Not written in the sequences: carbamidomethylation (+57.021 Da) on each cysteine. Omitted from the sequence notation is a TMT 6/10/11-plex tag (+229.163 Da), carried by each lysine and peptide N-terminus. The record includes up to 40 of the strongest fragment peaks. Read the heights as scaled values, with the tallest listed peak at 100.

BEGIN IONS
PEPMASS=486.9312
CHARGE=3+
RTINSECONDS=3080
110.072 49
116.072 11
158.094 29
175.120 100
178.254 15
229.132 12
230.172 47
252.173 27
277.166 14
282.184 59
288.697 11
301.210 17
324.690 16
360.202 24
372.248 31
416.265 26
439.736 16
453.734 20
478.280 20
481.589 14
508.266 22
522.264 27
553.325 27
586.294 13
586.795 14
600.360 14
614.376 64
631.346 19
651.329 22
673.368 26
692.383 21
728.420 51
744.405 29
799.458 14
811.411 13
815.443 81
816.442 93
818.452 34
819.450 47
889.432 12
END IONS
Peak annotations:
- 175.120: y1 +R
- 416.265: y3 +QL
- 553.325: y4 +H
- 277.166: y4^2
- 811.411: y6 +EE
- 324.690: b3^2 +FRD
- 453.734: b5^2 +EE
- 522.264: b6^2 +H
- 586.294: b7^2 +Q
- 158.094: y1-NH3
- 631.346: b3-NH3
- 889.432: b5-NH3
- 110.072: Imm-H
- 230.172: cleaved tag
- 586.795: b7^2 isotope
Potential peptides:
- FRDEEHQLR: firm
Error: +9.6 ppm
Intensity explained: 35%
Backbone bonds with an ion: 5 of 8
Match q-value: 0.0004
Protein match: ATPase AAA-2 domain protein (Dhaf_0389, B8G1T3)
Organism: Desulfitobacterium hafniense
Measured neutral mass: 1457.772 Da

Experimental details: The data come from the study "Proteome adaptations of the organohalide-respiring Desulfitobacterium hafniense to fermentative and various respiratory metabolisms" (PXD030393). The sample comes from Desulfitobacterium hafniense DCB-2. Conditions of this sample: strain: DCB-2; material: cells; extract: OFF-Gel peptide fraction; fraction: 04. Enzyme: trypsin. MS instrument: Orbitrap Fusion Lumos | fragmentation: HCD.